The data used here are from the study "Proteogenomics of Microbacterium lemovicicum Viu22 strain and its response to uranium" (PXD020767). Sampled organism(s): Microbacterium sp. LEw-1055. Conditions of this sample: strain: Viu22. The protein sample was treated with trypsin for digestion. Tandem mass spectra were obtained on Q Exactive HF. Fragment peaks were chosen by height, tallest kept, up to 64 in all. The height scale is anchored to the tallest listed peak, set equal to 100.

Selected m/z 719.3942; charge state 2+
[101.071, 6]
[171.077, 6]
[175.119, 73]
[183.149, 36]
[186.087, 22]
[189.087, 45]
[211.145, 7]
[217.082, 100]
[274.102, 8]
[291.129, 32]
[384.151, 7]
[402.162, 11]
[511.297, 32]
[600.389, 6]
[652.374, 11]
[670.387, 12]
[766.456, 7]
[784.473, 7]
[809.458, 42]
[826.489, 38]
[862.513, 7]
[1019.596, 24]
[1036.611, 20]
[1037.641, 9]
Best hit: SEGQPIPEVGLRR [secure, 99%]
Formula: C61H104N20O20
Cleavages seen: 6 of 12
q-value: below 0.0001
Peak annotations:
  101.071 immonium Q
  175.119 y1
  183.149 internal PI-CO
  186.087 internal GQ
  189.087 a2
  211.145 internal PI
  217.082 b2
  274.102 b3
  384.151 b4-H2O
  402.162 b4
  600.389 y5
  652.374 internal PEVGLR
  809.458 y7-NH3
  826.489 y7
  1019.596 y9-NH3